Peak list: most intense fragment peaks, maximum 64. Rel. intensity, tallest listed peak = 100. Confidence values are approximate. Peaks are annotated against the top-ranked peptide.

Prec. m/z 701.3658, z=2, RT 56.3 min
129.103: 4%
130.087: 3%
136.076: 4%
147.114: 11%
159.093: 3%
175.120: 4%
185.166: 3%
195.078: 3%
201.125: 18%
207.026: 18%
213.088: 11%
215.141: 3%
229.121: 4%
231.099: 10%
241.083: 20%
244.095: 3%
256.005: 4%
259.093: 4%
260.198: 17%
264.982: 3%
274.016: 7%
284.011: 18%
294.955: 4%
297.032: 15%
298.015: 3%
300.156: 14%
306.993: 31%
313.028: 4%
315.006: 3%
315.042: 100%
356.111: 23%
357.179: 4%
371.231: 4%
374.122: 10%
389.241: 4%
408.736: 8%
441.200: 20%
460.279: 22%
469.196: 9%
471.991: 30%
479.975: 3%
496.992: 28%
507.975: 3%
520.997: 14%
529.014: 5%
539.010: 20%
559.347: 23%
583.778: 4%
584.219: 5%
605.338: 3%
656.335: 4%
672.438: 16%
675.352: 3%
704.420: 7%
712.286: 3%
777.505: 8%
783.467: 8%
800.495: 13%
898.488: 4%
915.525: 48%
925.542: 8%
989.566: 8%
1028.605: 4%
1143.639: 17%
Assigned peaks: 129.103 y1-H2O+; 130.087 y1-NH3+; 147.114 y1+; 231.099 a2+; 241.083 b2-H2O+; 259.093 b2+; 260.198 y2+; 300.156 internal VAE; 356.111 b3-H2O+; 357.179 internal IDQ; 371.231 y3-H2O+; 374.122 b3+; 389.241 y3+; 460.279 y4+; 469.196 b4-H2O+; 559.347 y5+; 584.219 b5-H2O+; 672.438 y6+; 712.286 b6-H2O+; 783.467 y7-NH3+; 800.495 y7+; 898.488 y8-NH3+; 915.525 y8+; 1028.605 y9+; 1143.639 y10+
Peptide call: EEDIDQIVAEIK
Reliability: confident
Molecular formula: C60H100N14O24
Error: +9.7 ppm
Bonds covered: 10 of 11
Protein match: Amyloid-beta A4 precursor protein-binding family A member 2 (APBA2, Q99767)
Position in protein: 223-234
Neutral mass: 1400.717 Da
Residues whose order the peaks leave open: none

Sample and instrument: Taxon: Homo sapiens. Fragmentation mode: HCD.